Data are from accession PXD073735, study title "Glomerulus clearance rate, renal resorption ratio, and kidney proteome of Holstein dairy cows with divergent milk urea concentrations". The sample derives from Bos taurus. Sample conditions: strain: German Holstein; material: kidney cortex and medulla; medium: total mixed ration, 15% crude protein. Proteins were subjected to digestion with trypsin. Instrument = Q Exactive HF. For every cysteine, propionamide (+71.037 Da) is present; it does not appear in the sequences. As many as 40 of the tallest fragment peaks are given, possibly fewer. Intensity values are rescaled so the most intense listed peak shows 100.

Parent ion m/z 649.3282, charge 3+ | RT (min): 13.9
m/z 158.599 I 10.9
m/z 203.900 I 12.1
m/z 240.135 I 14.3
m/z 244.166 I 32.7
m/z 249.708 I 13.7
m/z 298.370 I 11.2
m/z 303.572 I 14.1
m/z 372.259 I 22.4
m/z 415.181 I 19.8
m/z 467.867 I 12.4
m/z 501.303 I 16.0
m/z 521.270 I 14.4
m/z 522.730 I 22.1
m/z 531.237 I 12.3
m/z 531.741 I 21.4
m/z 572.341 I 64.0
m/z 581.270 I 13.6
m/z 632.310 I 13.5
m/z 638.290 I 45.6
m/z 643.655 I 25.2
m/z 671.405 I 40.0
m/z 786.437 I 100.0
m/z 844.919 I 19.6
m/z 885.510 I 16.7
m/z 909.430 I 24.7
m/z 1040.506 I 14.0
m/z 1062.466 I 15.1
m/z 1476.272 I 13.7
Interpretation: KESKDEETNVDVAEKPK [confident]
Chemical formula: C81H136N22O33
Mass error: -0.6 ppm
Share of listed intensity explained: 73%
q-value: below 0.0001
Source protein: Monocarboxylate transporter 1 (SLC16A1, Q3MHW6)
Location: 460-476
Protein's organism: Bos taurus
Order not shown by the fragments: S3-N9, P16-K17
Interpreted peaks: 240.135 is b2-H2O; 244.166 is y2; 372.259 is y3; 415.181 is b7-NH3^2; 501.303 is y4; 522.730 is b9-NH3^2; 531.237 is b9^2; 572.341 is y5; 638.290 is b11^2; 643.655 is parent-NH3^3; 671.405 is y6; 786.437 is y7; 844.919 is y15^2; 885.510 is y8; 909.430 is y16^2